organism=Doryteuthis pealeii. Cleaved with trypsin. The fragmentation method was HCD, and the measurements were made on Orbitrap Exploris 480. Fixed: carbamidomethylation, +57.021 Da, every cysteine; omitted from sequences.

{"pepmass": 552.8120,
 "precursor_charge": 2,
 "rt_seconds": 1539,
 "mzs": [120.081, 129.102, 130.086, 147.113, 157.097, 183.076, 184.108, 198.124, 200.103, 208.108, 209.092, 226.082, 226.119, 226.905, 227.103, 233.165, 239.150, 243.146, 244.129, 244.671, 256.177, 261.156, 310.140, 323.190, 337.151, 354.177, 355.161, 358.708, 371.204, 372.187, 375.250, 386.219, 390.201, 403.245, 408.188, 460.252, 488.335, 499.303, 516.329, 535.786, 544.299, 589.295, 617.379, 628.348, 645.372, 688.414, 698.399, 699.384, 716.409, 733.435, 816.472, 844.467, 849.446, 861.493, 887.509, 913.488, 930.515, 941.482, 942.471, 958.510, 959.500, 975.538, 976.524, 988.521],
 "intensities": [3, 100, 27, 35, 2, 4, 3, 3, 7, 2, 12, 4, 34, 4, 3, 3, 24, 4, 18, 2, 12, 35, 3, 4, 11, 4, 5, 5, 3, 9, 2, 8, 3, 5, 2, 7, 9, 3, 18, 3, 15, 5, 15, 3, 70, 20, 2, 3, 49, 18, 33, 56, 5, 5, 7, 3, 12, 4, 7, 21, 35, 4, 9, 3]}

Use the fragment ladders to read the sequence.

The precursor, m/z 552.8120 with charge state 2+, has neutral mass 1103.609 Da.

Reading from the C-terminal end, the y series starts at water plus a proton (19.018):
y1 147.113: +128.095 = K
y2 261.156: +114.043 = N
y4 460.252: +199.096 = a gap, perhaps A + Q
y5 589.295: +129.043 = E
y7 849.446: +260.151 = a gap, perhaps F + L/I
Final y -> MH+: 255.17 = a gap, perhaps R + V

The b-ion series, read from the N-terminus, with a start of 1.007 (one proton):
b2 256.177: +255.170 = a gap, perhaps R + V
b3 403.245: +147.068 = F
b4 516.329: +113.084 = L/I
b5 645.372: +129.043 = E
b6 716.409: +71.037 = A
b7 844.467: +128.058 = Q
b8 958.510: +114.043 = N
MH+ less water exceeds the last b ion by 128.10, corresponding to K

Reading, N- to C-terminus: (255.170 Da)FLEAQNK (unresolved stretches are given as masses). Each L may be isoleucine.

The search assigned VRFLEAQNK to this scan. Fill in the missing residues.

- VR: calculated 255.170, observed 255.170
Calculated mass 1103.609 Da; observed 1103.609 Da.

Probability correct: 99%
What each peak is:
147.113 → y1
261.156 → y2
460.252 → y4
589.295 → y5
849.446 → y7
256.177 → b2
403.245 → b3
516.329 → b4
645.372 → b5
323.190 → b5++
716.409 → b6
358.708 → b6++
844.467 → b7
958.510 → b8
129.102 → y1-H2O
130.086 → y1-NH3
243.146 → y2-H2O
244.129 → y2-NH3
371.204 → y3-H2O
372.187 → y3-NH3
988.521 → y8-NH3
239.150 → b2-NH3
386.219 → b3-NH3
499.303 → b4-NH3
628.348 → b5-NH3
698.399 → b6-H2O
699.384 → b6-NH3
941.482 → b8-NH3
375.250 → a3
488.335 → a4
617.379 → a5
688.414 → a6
816.472 → a7
930.515 → a8
544.299 → parent-NH3++
200.103 → int. AQ
390.201 → int. FLE
120.081 → imm F